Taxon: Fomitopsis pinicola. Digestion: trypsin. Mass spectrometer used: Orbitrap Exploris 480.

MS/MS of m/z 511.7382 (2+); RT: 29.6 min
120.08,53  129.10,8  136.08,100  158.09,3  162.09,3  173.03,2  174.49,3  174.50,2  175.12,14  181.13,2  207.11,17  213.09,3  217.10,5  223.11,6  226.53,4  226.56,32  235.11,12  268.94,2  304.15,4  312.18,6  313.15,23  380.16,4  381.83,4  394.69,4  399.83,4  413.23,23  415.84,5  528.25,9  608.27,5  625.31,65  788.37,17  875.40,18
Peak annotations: y1 +R (175.12), y2 +H (312.18), y3 +T (413.23), y4 +D (528.25), y5 +P (625.31), y5++ (313.15), y6 +Y (788.37), y6++ (394.69), y7 +S (875.40), b2 +FS (235.11), y1-NH3 (158.09), y5-NH3 (608.27), y5-H2O++ (304.15), b2-H2O (217.10), b3-H2O (380.16), a2 (207.11), internal-PD (213.09), immonium F (120.08), immonium Y (136.08)
Top hit: FSYPDTHR, 99%
Modifications: none
Chemical formula: C46H63N13O14
Monoisotopic mass: 1021.4617 Da
Share of listed intensity explained: 83%
Bond coverage: 7 of 7
Neutral mass: 1021.462 Da
Residues whose order the peaks leave open: none